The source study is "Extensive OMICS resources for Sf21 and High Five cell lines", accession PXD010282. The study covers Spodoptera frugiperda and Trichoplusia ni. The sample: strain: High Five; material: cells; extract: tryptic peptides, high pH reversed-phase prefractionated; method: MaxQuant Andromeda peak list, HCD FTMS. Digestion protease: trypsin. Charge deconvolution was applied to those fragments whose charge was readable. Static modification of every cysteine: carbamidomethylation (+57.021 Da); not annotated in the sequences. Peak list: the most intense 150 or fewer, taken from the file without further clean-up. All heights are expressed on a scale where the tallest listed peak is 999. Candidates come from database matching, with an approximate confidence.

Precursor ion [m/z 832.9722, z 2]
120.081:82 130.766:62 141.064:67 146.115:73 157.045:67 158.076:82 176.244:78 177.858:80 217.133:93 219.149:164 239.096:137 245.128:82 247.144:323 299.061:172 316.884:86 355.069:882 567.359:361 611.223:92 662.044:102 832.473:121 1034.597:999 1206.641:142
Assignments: 120.081 is Imm-F | 219.149 is a2 | 247.144 is b2 | 567.359 is y5 | 1034.597 is y9 | 1206.641 is y11
Peptide call: FVLVGDPEQLPPVVR (90%)
Modified residues: none
Theoretical neutral mass: 1663.9297 Da
Protein's organism: Trichoplusia ni
Measured neutral mass: 1663.930 Da